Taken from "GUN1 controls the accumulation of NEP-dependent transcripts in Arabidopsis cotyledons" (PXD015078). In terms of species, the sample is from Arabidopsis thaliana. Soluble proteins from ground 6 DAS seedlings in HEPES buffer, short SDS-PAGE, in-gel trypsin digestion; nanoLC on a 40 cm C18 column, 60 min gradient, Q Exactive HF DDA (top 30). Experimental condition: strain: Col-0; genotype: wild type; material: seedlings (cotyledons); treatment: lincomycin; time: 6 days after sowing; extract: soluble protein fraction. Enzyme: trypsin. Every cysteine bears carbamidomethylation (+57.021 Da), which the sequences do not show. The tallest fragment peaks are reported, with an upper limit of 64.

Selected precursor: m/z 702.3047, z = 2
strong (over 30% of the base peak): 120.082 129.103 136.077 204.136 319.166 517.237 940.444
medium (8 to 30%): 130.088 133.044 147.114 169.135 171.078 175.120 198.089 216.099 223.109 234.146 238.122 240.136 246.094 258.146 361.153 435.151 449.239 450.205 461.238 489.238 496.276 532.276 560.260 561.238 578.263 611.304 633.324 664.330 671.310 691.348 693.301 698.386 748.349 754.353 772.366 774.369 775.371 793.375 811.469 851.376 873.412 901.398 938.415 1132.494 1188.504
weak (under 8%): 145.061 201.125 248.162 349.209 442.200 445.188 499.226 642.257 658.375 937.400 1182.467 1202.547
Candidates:
* QSSYSCIQMN(+0.98)GK: 99%
Modified residues: deamidation on N10; Chemical formula: C56H90N16O22S2; Calculated monoisotopic mass: 1402.5857 Da; Matched intensity: 36%; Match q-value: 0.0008
Labelled peaks: 136.077 -> Imm-Y, 129.103 -> y1-H2O, 204.136 -> y2, 319.166 -> y3, 147.114 -> y1, 938.415 -> y8, 450.205 -> y4, 130.088 -> y1-NH3, 216.099 -> b2, 693.301 -> precursor-H2O++, 851.376 -> y7, 578.263 -> y5, 198.089 -> b2-H2O, 561.238 -> y5-NH3, 1188.504 -> y10, 133.044 -> Imm-C(cam), 691.348 -> y6, 1182.467 -> b10-H2O